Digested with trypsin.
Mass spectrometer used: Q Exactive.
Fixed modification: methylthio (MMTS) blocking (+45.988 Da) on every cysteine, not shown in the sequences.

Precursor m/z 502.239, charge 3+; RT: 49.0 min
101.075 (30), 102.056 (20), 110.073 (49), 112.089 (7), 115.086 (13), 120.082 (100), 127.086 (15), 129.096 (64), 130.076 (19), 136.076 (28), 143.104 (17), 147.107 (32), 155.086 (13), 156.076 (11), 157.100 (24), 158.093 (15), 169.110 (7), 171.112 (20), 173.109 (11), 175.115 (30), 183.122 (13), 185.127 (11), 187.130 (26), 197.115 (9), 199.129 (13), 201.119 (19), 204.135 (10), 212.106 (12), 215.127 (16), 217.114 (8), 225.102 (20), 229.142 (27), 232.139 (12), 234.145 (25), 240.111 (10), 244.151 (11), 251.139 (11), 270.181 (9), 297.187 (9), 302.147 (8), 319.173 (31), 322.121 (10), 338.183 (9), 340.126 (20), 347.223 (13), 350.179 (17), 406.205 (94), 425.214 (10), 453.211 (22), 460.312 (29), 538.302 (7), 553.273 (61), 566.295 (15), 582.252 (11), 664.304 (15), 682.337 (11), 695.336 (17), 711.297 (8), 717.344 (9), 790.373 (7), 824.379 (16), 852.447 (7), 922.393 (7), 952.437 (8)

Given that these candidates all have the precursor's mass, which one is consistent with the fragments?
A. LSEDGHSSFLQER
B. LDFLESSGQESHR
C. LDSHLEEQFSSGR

Answer: C (LDSHLEEQFSSGR).

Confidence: firm
What each peak is:
- 232.139: y2 +GR
- 319.173: y3 +S
- 406.205: y4 +S
- 553.273: y5 +F
- 453.211: b4
- 566.295: b5 +L
- 695.336: b6 +E
- 824.379: b7 +E
- 952.437: b8 +Q
- 158.093: y1-NH3
- 302.147: y3-NH3
- 664.304: y6-NH3
- 922.393: y8-NH3
- 425.214: a4
- 538.302: a5
- 338.183: internal SHL
- 340.126: internal DSH
- 102.056: E immonium
- 110.073: H immonium
- 120.082: F immonium